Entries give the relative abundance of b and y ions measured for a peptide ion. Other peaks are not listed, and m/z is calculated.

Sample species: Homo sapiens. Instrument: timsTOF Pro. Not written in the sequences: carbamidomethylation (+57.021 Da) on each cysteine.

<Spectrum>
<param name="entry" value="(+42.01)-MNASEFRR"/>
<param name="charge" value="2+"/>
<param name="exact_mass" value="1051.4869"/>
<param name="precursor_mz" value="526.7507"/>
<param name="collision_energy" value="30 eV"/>
<mz>288.101 359.138 446.170 478.288 607.331 694.363 765.400 878.383 879.443</mz>
<intensity>0.92 0.91 0.70 1.00 0.89 0.75 0.78 0.41 0.71</intensity>
<annotation>"b(2)" "b(3)" "b(4)" "y(3)" "y(4)" "y(5)" "y(6)" "b(7)" "y(7)"</annotation>
</Spectrum>

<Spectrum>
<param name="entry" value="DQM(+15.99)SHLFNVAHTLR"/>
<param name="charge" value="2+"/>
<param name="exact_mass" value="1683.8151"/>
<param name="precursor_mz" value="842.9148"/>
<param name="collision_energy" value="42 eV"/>
<mz>244.093 288.203 389.251 391.128 478.160 526.310 597.347 615.219 696.415 728.303 810.458 875.372 957.526 989.415 1070.611 1088.483 1159.520 1207.669 1294.702 1296.579</mz>
<intensity>0.33 0.29 0.34 0.14 0.22 0.42 1.00 0.70 0.50 0.26 0.49 0.15 0.43 0.18 0.22 0.26 0.13 0.33 0.21 0.12</intensity>
<annotation>"b(2)" "y(2)" "y(3)" "b(3)" "b(4)" "y(4)" "y(5)" "b(5)" "y(6)" "b(6)" "y(7)" "b(7)" "y(8)" "b(8)" "y(9)" "b(9)" "b(10)" "y(10)" "y(11)" "b(11)"</annotation>
</Spectrum>

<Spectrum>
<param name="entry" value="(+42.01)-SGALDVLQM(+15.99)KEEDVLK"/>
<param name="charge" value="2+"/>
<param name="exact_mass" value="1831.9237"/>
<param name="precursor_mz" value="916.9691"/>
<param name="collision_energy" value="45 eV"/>
<mz>187.071 258.108 260.197 359.265 371.193 474.292 486.219 585.288 603.335 698.372 732.377 826.430 860.472 973.466 1007.508 1101.561 1135.566 1230.604 1248.650 1347.719 1359.646 1462.746 1474.673 1573.741 1575.830 1686.825</mz>
<intensity>0.09 0.56 0.27 0.27 0.52 0.25 1.00 0.90 0.25 0.31 0.35 0.01 0.15 0.08 0.17 0.06 0.25 0.04 0.13 0.05 0.05 0.09 0.06 0.03 0.04 0.01</intensity>
<annotation>"b(2)" "b(3)" "y(2)" "y(3)" "b(4)" "y(4)" "b(5)" "b(6)" "y(5)" "b(7)" "y(6)" "b(8)" "y(7)" "b(9)" "y(8)" "b(10)" "y(9)" "b(11)" "y(10)" "y(11)" "b(12)" "y(12)" "b(13)" "b(14)" "y(13)" "b(15)"</annotation>
</Spectrum>

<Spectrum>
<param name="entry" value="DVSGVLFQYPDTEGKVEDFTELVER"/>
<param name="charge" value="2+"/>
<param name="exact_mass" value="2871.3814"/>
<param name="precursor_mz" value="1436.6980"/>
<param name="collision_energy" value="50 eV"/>
<mz>458.225 516.314 718.377 846.436 893.473 1008.500 1137.542</mz>
<intensity>1.00 0.36 0.32 0.16 0.33 0.56 0.30</intensity>
<annotation>"b(5)" "y(4)" "b(7)" "b(8)" "y(7)" "y(8)" "y(9)"</annotation>
</Spectrum>

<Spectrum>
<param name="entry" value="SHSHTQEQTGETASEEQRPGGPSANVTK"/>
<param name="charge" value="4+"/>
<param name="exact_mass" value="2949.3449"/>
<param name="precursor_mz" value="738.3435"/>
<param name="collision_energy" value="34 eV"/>
<mz>225.098 231.140 248.160 312.130 339.651 347.229 404.173 449.189 461.272 468.202 518.726 532.309 542.299 547.237 550.237 606.328 611.758 619.341 662.282 670.849 678.295 697.800 716.394 735.371 741.316 778.887 807.338 814.405 830.437 864.929 927.489 929.451 934.388 935.397 957.961 1008.485 1036.444 1072.514 1083.591 1093.466 1137.036 1166.513 1211.649 1222.508 1251.589 1302.569 1394.593</mz>
<intensity>0.47 0.12 0.34 0.31 0.18 0.21 0.14 0.17 0.14 1.00 0.39 0.08 0.44 0.28 0.23 0.44 0.31 0.16 0.17 0.27 0.39 0.26 0.10 0.29 0.15 0.72 0.29 0.47 0.12 0.46 0.22 0.30 0.07 0.51 0.31 0.26 0.27 0.08 0.12 0.06 0.14 0.07 0.03 0.14 0.11 0.03 0.08</intensity>
<annotation>"b(2)" "y(4)²⁺" "y(2)" "b(3)" "b(6)²⁺" "y(3)" "b(7)²⁺" "b(4)" "y(4)" "b(8)²⁺" "b(9)²⁺" "y(5)" "y(11)²⁺" "b(10)²⁺" "b(5)" "y(12)²⁺" "b(11)²⁺" "y(6)" "b(12)²⁺" "y(13)²⁺" "b(6)" "b(13)²⁺" "y(7)" "y(14)²⁺" "b(14)²⁺" "y(15)²⁺" "b(7)" "y(16)²⁺" "y(9)" "y(17)²⁺" "y(10)" "y(18)²⁺" "b(17)²⁺" "b(8)" "y(19)²⁺" "y(20)²⁺" "b(9)" "y(21)²⁺" "y(11)" "b(10)" "y(22)²⁺" "b(22)²⁺" "y(12)" "b(11)" "y(24)²⁺" "b(25)²⁺" "b(13)"</annotation>
</Spectrum>

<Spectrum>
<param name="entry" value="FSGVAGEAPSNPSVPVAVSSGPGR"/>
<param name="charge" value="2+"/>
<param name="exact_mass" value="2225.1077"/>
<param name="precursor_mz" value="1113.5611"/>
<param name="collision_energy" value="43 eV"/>
<mz>329.193 386.215 391.198 462.235 473.247 519.256 560.279 648.299 659.347 719.336 730.384 816.389 829.453 903.421 926.505 1017.464 1025.574 1114.516 1209.659 1300.617 1410.734 1496.738 1507.786</mz>
<intensity>0.32 0.33 0.60 0.45 0.39 0.27 1.00 0.48 0.22 0.51 0.78 0.33 0.17 0.73 0.86 0.19 0.38 0.17 0.20 0.45 0.34 0.08 0.43</intensity>
<annotation>"y(3)" "y(4)" "b(4)" "b(5)" "y(5)" "b(6)" "y(6)" "b(7)" "y(7)" "b(8)" "y(8)" "b(9)" "y(9)" "b(10)" "y(10)" "b(11)" "y(11)" "b(12)" "y(13)" "b(14)" "y(15)" "b(16)" "y(16)"</annotation>
</Spectrum>